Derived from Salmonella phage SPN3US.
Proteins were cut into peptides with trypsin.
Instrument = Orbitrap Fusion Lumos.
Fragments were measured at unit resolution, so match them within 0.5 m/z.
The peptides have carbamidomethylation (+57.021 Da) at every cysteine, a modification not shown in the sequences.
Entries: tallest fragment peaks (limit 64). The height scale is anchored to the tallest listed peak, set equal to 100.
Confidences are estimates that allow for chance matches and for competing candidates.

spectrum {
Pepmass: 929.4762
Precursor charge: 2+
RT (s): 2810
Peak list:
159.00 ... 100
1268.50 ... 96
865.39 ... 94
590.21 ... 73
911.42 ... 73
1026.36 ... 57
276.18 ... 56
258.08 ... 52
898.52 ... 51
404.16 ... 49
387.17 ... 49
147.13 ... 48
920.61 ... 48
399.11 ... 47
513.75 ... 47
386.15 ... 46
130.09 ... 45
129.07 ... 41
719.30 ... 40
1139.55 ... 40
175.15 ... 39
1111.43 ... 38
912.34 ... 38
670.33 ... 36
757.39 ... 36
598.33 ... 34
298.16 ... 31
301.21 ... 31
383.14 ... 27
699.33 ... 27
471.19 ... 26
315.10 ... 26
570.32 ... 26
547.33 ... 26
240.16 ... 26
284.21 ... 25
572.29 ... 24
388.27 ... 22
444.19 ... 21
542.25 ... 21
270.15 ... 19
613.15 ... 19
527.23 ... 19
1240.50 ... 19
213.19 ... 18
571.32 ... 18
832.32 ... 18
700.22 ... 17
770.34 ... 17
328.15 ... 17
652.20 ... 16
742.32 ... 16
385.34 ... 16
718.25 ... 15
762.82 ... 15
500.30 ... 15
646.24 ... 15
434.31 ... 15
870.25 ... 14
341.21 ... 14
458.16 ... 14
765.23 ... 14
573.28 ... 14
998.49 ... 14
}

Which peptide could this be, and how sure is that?
#1 RIEQATAQQIEWQEK, 99%

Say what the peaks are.
129.07 a_1 | 147.13 y_1 | 159.00 imm. W | 270.15 b_2 | 276.18 y_2 | 399.11 b_3 | 404.16 y_3 | 513.75 b_9++ | 527.23 b_4 | 570.32 a_5 or b_10++ | 572.29 y_4-H2O | 590.21 y_4 | 598.33 b_5 | 699.33 b_6 | 719.30 y_5 | 770.34 b_7 | 832.32 y_6 | 898.52 b_8 | 920.61 parent-H2O++ | 998.49 a_9 | 1026.36 b_9 | 1139.55 b_10 | 1268.50 b_11

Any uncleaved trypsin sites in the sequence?
1, namely after R1.